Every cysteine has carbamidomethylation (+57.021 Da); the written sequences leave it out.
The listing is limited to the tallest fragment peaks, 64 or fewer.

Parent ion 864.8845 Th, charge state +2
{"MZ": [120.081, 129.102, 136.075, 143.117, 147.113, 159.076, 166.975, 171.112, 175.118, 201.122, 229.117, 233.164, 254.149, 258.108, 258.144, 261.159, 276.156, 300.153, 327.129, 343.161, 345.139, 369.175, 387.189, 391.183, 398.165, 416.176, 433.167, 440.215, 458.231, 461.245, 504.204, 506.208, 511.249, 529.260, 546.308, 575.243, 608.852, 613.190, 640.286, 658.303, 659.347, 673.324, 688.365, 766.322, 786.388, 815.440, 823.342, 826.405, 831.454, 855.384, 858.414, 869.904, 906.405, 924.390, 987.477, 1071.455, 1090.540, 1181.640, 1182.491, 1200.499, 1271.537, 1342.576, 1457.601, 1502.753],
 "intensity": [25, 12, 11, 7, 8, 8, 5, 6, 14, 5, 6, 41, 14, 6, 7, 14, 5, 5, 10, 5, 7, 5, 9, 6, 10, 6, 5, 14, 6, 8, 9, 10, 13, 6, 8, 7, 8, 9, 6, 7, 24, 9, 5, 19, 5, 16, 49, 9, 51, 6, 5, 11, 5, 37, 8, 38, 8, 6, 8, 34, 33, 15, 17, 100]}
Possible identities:
#1 GTIDAAEFTGPYDDEK, 99%
Formula: C75H109N17O30 | Theoretical neutral mass: 1727.7526 Da | Error: +1.1 ppm | Intensity explained: 50%
Annotated peaks: 120.081: imm F, 129.102: y1-18, 136.075: imm Y, 147.113: y1, 159.076: b2, 201.122: int. ID-28, 229.117: int. ID, 254.149: b3-18, 258.108: int. DAA, 258.144: y2-18, 276.156: y2, 300.153: int. IDA, 369.175: b4-18, 387.189: b4, 391.183: y3, 433.167: int. GPYD, 440.215: b5-18, 506.208: y4, 511.249: b6-18, 529.260: b6, 640.286: b7-18, 658.303: b7, 766.322: y6, 823.342: y7, 924.390: y8, 1071.455: y9, 1182.491: y10-18, 1200.499: y10, 1271.537: y11, 1342.576: y12, 1457.601: y13

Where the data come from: Recorded for this sample: organism: Synechococcus; treatment: cyanophage infection. Enzyme used for proteolysis: trypsin. Spectra were acquired by HCD fragmentation; the instrument was Q Exactive.